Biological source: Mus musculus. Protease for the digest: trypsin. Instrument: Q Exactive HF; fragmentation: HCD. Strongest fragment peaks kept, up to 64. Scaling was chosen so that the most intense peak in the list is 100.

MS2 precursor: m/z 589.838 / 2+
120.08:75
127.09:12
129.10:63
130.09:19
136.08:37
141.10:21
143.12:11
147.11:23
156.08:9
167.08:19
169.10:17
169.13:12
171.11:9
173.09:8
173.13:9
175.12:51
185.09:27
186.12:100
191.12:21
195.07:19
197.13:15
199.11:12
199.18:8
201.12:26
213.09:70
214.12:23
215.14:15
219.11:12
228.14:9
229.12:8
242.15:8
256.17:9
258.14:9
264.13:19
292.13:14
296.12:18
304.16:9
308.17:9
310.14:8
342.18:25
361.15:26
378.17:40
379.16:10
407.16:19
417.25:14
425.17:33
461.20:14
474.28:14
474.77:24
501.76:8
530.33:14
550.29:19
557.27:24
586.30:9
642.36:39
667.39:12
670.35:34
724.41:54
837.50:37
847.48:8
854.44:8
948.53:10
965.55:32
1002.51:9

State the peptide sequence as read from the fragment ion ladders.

With m/z 589.838 and charge 2+, the precursor has a neutral mass of 1177.661 Da.

Reading from the C-terminal end, the y series starts at water plus a proton (19.018):
y1 175.12: +156.10 = R
y2 304.16: +129.04 = E
y3 417.25: +113.09 = L/I
y4 530.33: +113.08 = L/I
y5 667.39: +137.06 = H
y6 724.41: +57.02 = G
y7 837.50: +113.09 = L/I
y8 965.55: +128.05 = Q
Taking the last y ion from MH+ leaves 213.12 = a gap, perhaps G + R, or N + V

b series, N-terminal residue first, counted from a proton (1.007):
b2 214.12: +213.11 = a gap, perhaps G + R, or N + V
b3 342.18: +128.06 = Q

The steps fix [213.11 Da]QLGHLLER, where a mass stands for residues that they leave open. Leu and Ile weigh the same, so both are written L.

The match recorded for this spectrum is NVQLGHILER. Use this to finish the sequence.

- NV: calculated 213.111, observed 213.11
Total: 1177.657 Da calculated, 1177.661 Da from the precursor.

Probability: 99%
Peaks accounted for: 175.12 -> y1 | 186.12 -> a2 | 214.12 -> b2 | 304.16 -> y2 | 342.18 -> b3 | 417.25 -> y3 | 474.28 -> y8-H2O++ | 474.77 -> y8-NH3++ | 530.33 -> y4 | 667.39 -> y5 | 724.41 -> y6 | 837.50 -> y7 | 948.53 -> y8-NH3 | 965.55 -> y8